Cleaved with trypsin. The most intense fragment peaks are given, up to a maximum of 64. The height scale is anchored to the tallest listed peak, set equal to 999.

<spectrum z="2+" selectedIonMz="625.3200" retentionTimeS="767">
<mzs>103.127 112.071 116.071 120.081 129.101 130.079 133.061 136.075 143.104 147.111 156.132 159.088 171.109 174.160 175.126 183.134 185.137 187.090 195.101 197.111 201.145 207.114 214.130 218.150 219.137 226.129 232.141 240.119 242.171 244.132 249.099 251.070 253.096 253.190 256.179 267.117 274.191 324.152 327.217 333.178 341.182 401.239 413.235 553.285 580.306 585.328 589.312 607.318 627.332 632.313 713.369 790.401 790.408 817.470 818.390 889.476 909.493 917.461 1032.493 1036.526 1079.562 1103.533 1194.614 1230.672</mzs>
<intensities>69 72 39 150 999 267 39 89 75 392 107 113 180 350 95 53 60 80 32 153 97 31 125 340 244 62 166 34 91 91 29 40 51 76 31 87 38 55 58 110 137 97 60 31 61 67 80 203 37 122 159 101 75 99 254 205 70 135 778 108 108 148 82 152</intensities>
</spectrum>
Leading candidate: GRPYTGWVDAK
Chance of being right: 99%
Mods: none | Elemental formula: C57H84N16O16 | Intensity explained: 43% | Cleavages seen: 6 of 10 | Measured neutral mass: 1248.625 Da | Order taken from the database: G1-R2, P3-G6
Fragment matches:
mz,ion
129.101,y1-H2O
136.075,Y immonium
147.111,y1
214.130,b2
218.150,y2
333.178,y3
632.313,b6
790.401,a7
818.390,b7
917.461,b8
1032.493,b9
1036.526,y9
1103.533,b10